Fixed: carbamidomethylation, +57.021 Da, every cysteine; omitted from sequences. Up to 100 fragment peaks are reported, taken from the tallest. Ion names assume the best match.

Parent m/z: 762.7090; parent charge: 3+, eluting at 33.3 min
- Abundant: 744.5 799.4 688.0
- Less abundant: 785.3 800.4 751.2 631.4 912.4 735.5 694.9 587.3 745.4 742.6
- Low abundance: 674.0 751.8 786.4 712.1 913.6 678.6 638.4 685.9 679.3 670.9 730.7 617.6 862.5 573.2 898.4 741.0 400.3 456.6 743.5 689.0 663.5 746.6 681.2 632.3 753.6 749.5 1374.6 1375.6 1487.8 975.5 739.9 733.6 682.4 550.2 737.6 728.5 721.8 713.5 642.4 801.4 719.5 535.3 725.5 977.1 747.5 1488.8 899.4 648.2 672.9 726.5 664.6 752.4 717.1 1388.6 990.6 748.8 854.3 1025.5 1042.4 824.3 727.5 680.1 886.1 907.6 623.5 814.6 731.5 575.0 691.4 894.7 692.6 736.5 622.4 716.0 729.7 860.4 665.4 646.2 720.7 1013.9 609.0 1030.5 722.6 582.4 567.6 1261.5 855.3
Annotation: none made
Rank 1: none found
Observed mass: 2285.105 Da

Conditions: Species sampled: Mycobacterium tuberculosis variant bovis BCG. Experimental condition: strain: BCG; material: membrane vesicles; extract: SDS-PAGE in-gel tryptic digest. enzyme=trypsin. The measurements were made on LTQ Orbitrap Velos Pro. MS2 resolution: low (0.5 m/z tolerance).